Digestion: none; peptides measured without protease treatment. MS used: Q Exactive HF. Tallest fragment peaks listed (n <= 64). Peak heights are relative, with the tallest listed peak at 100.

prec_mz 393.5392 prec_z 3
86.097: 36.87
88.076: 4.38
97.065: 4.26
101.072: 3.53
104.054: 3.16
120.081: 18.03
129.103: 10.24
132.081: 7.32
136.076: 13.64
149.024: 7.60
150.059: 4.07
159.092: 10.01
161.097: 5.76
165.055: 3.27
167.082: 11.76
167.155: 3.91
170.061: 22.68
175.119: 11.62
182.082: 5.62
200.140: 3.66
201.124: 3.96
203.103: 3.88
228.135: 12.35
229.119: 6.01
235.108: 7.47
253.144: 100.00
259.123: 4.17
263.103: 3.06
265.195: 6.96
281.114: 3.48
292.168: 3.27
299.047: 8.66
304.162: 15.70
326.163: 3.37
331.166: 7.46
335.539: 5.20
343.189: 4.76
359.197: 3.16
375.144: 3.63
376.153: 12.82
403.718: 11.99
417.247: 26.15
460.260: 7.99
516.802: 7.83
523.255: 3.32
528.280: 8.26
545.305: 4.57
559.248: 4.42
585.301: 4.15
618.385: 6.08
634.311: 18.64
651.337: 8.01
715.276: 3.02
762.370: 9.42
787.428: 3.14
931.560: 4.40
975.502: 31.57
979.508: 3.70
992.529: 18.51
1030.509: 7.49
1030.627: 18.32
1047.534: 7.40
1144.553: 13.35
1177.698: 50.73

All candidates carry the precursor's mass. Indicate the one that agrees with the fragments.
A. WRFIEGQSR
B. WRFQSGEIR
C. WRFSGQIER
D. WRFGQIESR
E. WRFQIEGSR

Candidate C.

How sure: confident, 99%
Peak annotations:
ion	m/z
immonium L/I	86.097
immonium Q	101.072
immonium F	120.081
immonium W	159.092
y1	175.119
y2	304.162
b2-NH3	326.163
b2	343.189
y3	417.247
y4-NH3	528.280
y4	545.305
y5-NH3	585.301
b5	634.311
b6	762.370
y8-NH3	975.502
y8	992.529